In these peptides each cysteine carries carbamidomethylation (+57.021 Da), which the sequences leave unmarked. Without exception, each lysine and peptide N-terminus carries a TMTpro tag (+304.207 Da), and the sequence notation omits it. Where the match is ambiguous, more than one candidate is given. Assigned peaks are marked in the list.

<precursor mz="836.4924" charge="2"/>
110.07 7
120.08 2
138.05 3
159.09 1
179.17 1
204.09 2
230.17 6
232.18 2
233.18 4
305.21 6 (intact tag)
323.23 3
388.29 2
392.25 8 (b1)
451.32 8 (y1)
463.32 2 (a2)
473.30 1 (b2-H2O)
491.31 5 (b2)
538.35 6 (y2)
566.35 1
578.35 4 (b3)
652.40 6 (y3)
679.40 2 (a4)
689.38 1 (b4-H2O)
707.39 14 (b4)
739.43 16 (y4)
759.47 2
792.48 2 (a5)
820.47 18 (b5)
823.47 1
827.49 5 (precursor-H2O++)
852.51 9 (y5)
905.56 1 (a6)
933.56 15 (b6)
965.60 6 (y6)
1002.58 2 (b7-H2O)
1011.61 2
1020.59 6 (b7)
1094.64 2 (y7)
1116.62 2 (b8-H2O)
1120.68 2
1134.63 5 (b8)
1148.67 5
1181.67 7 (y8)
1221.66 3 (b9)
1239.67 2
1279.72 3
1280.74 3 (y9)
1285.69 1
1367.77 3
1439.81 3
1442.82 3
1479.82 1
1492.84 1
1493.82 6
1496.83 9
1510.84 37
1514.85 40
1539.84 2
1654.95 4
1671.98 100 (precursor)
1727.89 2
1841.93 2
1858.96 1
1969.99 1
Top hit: SVSELLSNSK
Confidence: 99%
PTMs: only the fixed ones; Elemental formula: C60[13C]14H128N14[15N]4O24; Bond coverage: 9 of 9; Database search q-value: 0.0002

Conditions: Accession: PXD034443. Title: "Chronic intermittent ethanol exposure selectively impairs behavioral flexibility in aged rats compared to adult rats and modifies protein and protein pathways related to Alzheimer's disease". Sample from Rattus norvegicus. Recorded for this sample: material: hippocampus; time: aged (70 weeks old at start); tmt mix: ethanol gavage and water gavage rats; fraction: 10. Proteolytic enzyme: trypsin. MS instrument: Q Exactive HF.